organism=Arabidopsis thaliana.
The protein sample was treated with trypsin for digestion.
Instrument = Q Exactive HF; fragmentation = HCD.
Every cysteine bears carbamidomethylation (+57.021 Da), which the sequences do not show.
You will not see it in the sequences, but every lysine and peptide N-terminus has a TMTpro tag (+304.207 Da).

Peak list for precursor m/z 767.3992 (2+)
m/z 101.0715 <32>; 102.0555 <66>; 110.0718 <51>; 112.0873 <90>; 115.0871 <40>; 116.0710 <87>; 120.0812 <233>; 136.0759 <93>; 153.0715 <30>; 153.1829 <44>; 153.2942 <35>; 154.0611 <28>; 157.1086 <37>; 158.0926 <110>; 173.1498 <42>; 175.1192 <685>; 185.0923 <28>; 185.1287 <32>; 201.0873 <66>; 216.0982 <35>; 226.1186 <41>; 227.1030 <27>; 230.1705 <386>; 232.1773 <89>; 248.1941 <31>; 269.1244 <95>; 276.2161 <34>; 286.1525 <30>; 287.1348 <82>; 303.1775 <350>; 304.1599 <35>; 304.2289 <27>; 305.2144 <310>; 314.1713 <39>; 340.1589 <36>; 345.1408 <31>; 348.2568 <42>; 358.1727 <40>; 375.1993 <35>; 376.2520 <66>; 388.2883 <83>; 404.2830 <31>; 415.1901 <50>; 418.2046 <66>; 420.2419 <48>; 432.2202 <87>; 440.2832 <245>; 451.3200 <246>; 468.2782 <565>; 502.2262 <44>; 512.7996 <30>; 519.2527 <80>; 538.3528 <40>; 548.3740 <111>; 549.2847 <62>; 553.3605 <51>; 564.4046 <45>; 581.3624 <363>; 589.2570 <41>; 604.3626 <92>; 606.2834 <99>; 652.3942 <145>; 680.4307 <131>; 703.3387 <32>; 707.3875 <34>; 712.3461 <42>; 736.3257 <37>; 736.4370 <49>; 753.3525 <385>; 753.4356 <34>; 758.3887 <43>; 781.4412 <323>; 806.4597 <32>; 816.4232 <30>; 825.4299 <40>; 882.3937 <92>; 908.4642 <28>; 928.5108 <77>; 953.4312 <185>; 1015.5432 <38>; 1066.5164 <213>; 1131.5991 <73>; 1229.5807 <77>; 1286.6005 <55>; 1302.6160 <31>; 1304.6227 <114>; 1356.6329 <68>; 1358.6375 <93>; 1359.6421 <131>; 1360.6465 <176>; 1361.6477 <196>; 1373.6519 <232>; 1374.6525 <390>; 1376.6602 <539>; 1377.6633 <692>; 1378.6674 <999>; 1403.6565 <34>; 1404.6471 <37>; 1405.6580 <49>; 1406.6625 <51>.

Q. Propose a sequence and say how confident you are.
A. YLAEFSSGAER - 0.99

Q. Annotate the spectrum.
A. imm(E) = 102.0555 | imm(R-NH3) = 112.0873 | imm(F) = 120.0812 | imm(Y) = 136.0759 | y1-H2O = 157.1086 | y1-NH3 = 158.0926 | y1 = 175.1192 | internal SGA = 216.0982 | y2-H2O = 286.1525 | y2-NH3 = 287.1348 | y2 = 304.1599 | tag ion = 305.2144 | internal LAE = 314.1713 | internal SGAE = 345.1408 | y3-NH3 = 358.1727 | y3 = 375.1993 | y4-NH3 = 415.1901 | y4 = 432.2202 | a1 = 440.2832 | b1 = 468.2782 | y5-NH3 = 502.2262 | y5 = 519.2527 | b2 = 581.3624 | y6-NH3 = 589.2570 | y6 = 606.2834 | b3 = 652.3942 | y7-NH3 = 736.3257 | y7 = 753.3525 | prec-H2O^2 = 758.3887 | b4 = 781.4412 | y8 = 882.3937 | b5 = 928.5108 | y9 = 953.4312 | b6 = 1015.5432 | y10 = 1066.5164